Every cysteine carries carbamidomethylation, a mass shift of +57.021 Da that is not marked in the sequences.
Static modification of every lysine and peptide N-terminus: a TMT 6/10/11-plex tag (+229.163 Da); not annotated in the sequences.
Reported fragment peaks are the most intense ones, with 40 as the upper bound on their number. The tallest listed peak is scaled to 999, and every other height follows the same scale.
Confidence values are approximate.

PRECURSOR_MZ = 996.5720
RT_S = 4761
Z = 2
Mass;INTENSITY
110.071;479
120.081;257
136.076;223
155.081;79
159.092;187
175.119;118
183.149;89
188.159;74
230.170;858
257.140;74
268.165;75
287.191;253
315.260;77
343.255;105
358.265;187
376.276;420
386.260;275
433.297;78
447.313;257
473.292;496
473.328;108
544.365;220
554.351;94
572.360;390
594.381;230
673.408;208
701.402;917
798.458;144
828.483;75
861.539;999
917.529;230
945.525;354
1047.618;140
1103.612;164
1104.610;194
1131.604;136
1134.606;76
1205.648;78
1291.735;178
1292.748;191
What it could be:
#1 GVSVEPFWPGLFAK	0.99
Mods: only the fixed ones; Chemical formula: C92[13C]8H148N18[15N]2O22; Mass error: +0.4 ppm; Share of listed intensity explained: 83%; Protein's organism: Mus musculus; Order not shown by the fragments: P9-L11
Peak identities:
* 120.08 = imm. F
* 155.08 = PG internal
* 159.09 = imm. W
* 230.17 = tag ion
* 268.17 = PGL internal
* 287.19 = b(1)
* 358.27 = a(2)
* 376.28 = y(1)
* 386.26 = b(2)
* 447.31 = y(2)
* 473.29 = b(3)
* 544.37 = a(4)
* 554.35 = b(4)-H2O
* 572.36 = b(4)
* 594.38 = y(3)
* 673.41 = a(5)
* 701.40 = b(5)
* 798.46 = b(6)
* 861.54 = y(6)
* 917.53 = a(7)
* 945.53 = b(7)
* 1047.62 = y(7)
* 1103.61 = a(8)
* 1104.61 = a(8) isotope
* 1131.60 = b(8)
* 1291.74 = y(9)
* 1292.75 = y(9) isotope

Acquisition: Origin (species): Mus musculus. Sample conditions: strain: C57BL/6N; sex: male and female mixed in TMT set. The digest was prepared with trypsin. Measured on Orbitrap Exploris 240 (HCD).